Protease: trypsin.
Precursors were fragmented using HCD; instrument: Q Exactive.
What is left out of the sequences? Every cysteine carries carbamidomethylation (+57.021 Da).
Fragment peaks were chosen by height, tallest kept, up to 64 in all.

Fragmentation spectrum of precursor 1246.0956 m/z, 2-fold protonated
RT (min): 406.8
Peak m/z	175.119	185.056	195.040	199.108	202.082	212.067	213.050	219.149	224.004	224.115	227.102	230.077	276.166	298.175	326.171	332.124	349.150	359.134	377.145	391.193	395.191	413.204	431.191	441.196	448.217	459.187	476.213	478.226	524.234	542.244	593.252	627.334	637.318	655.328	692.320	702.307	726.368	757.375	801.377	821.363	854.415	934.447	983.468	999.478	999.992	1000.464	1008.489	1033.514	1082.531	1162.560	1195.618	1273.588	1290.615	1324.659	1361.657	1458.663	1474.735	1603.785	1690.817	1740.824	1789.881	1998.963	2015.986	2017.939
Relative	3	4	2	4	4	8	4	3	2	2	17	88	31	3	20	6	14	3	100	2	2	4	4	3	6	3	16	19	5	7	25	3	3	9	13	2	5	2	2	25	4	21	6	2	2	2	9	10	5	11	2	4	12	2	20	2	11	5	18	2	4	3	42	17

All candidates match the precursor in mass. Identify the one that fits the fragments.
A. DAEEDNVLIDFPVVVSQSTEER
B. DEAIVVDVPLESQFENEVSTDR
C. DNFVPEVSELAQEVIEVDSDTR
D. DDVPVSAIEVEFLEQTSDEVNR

C.

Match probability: 0.99
Marked peaks: {"175.119": "y1 +R", "276.166": "y2 +T", "391.193": "y3 +D", "478.226": "y4 +S", "593.252": "y5 +D", "692.320": "y6 +V", "821.363": "y7 +E", "934.447": "y8 +I", "1033.514": "y9 +V", "1162.560": "y10 +E", "1290.615": "y11 +Q", "1361.657": "y12 +A", "1474.735": "y13 +L", "1603.785": "y14 +E", "1690.817": "y15 +S", "1789.881": "y16 +V", "2015.986": "y18 +PE", "1008.489": "y18^2+", "230.077": "b2 +DN", "377.145": "b3 +F", "476.213": "b4 +V", "702.307": "b6 +PE", "801.377": "b7 +V", "1458.663": "b13", "1273.588": "y11-NH3", "1998.963": "y18-NH3", "999.478": "y18-H2O^2+", "212.067": "b2-H2O", "213.050": "b2-NH3", "359.134": "b3-H2O", "459.187": "b4-NH3", "202.082": "a2", "349.150": "a3", "448.217": "a4", "199.108": "internal PE-CO", "227.102": "internal PE", "326.171": "internal VPE", "413.204": "internal PEVS", "542.244": "internal PEVSE", "655.328": "internal PEVSEL"}